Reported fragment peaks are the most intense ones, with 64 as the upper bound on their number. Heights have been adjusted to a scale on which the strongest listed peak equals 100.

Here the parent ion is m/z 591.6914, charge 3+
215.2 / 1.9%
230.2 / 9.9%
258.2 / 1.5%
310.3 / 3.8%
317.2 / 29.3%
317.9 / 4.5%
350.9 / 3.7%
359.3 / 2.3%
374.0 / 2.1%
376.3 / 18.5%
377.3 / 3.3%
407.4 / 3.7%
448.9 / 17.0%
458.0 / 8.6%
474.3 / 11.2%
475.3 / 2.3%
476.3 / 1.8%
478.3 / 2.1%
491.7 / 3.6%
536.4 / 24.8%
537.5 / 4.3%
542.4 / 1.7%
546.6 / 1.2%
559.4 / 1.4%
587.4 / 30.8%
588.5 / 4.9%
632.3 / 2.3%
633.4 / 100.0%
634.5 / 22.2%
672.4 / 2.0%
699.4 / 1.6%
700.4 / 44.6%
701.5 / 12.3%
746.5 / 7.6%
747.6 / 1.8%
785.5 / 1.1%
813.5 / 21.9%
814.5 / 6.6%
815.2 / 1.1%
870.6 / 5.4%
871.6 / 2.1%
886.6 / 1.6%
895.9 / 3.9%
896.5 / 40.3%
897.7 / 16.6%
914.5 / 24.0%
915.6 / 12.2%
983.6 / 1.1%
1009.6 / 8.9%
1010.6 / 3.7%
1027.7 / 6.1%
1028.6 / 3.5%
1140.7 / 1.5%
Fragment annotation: {"317.2": "y3²⁺", "374.0": "y4²⁺", "376.3": "y1", "377.3": "y1 13C", "407.4": "b5²⁺", "448.9": "b6-H2O²⁺", "458.0": "b6²⁺", "474.3": "b2", "475.3": "b2 13C", "536.4": "y2", "587.4": "b3", "588.5": "b3 13C", "633.4": "y3", "634.5": "y3 13C", "700.4": "b4", "701.5": "b4 13C", "746.5": "y4", "747.6": "y4 13C", "813.5": "b5", "814.5": "b5 13C", "896.5": "b6-H2O", "897.7": "b6-H2O 13C", "914.5": "b6", "915.6": "b6 13C", "1009.6": "b7-H2O", "1010.6": "b7-H2O 13C", "1027.7": "b7", "1028.6": "b7 13C", "1140.7": "b8"}
First choice: [TMT6plex]-EDILLTLLPC[Carbamidomethyl]K[TMT6plex] (confident, 99%)
Mods: a TMT 6/10/11-plex tag on the N-terminus, carbamidomethylation on C10 and a TMT 6/10/11-plex tag on K11; Chemical formula: C75[13C]8H143N15[15N]2O22S; Calculated mass: 1772.0523 Da; Mass error: +0.0 ppm; Cleavages seen: 9 of 10; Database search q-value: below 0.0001; Species: Mus musculus; Precursor neutral mass: 1772.052 Da

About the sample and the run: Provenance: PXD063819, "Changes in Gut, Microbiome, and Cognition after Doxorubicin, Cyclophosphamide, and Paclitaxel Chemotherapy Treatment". The origin of the sample is Mus musculus. Protease used: trypsin. Measurements were performed with Orbitrap Eclipse as the instrument. Fragment tolerance: 0.5 m/z.